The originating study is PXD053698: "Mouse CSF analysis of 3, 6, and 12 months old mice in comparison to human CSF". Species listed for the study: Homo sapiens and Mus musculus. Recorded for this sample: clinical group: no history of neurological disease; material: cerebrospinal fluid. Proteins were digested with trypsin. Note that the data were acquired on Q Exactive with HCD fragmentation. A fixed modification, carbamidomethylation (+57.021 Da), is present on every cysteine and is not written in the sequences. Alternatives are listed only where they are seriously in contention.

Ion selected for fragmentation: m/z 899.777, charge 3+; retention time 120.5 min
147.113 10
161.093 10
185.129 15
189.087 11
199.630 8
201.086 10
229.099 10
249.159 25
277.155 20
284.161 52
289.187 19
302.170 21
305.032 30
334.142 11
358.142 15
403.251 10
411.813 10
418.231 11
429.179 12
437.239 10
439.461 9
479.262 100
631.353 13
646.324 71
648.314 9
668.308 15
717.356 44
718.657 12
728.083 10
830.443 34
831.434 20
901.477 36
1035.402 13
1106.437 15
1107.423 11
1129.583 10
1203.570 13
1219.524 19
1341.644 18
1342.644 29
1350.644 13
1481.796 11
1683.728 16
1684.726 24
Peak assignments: 147.11: y1 +K, 289.19: y3 +AA, 418.23: y4 +E, 646.32: y6 +PM, 717.36: y7 +A, 830.44: y8 +L, 901.48: y9 +A, 1129.58: y11 +DI, 189.09: b2 +TS, 302.17: b3 +L, 1203.57: b12, 1683.73: b16, 284.16: b3-H2O, 631.35: b6-H2O, 161.09: a2, 185.13: internal LA, 201.09: internal EA, 229.10: internal PM, 249.16: internal LY-CO, 277.16: internal LY, 334.14: internal FAD, 358.14: internal PME, 429.18: internal APME, 1684.73: b16 iso1
Suggested sequence: TSLYLASSASAEFFADIALAPMEAAK with a sodium ion in place of a proton (+21.982 Da) (unlocalised) (good, 90%)
Organism: Mus musculus | Neutral mass: 2696.309 Da